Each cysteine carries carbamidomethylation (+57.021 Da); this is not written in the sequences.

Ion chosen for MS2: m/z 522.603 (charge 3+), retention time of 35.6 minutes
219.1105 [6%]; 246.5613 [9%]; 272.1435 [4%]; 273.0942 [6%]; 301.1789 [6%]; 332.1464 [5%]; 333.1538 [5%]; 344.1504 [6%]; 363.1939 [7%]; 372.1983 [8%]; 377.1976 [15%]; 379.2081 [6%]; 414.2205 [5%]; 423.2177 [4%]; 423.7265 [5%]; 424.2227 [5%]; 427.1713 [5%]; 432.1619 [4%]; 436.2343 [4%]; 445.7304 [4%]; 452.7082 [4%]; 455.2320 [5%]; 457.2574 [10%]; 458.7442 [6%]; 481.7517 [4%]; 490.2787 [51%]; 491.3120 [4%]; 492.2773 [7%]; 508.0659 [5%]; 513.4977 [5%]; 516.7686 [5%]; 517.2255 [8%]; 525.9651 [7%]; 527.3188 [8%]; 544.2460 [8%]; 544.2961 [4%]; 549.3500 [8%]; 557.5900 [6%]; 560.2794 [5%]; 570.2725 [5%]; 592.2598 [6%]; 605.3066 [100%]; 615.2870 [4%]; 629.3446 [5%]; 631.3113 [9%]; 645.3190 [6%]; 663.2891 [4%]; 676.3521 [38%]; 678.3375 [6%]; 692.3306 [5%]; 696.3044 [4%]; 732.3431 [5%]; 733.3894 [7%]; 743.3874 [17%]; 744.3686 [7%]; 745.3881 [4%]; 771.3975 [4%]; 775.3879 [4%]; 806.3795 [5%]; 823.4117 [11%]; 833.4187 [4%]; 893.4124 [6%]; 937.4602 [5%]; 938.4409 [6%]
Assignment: VKACGLNFADLMAR, high, 90%
PTMs: only the fixed ones
Elemental formula: C67H112N20O19S2
Calculated mass: 1564.7854 Da
Cleavages seen: 6 of 13
Order not shown by the fragments: V1-L6, M12-R14
Interpreted peaks: y3+ at 377.20, y4+ at 490.28, y5+ at 605.31, y6+ at 676.35, y7+ at 823.41, y8+ at 937.46, b6+ at 629.34, b7+ at 743.39, b7++ at 372.20, b8++ at 445.73, y7-NH3+ at 806.38, y9-H2O++ at 516.77, b7-H2O++ at 363.19, NFA internal at 333.15

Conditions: Organism(s): Ovis aries. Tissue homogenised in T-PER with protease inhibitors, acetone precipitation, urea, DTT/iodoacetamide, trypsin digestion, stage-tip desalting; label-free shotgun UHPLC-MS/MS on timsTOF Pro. Proteolysis was carried out with trypsin. Source instrument: timsTOF Pro.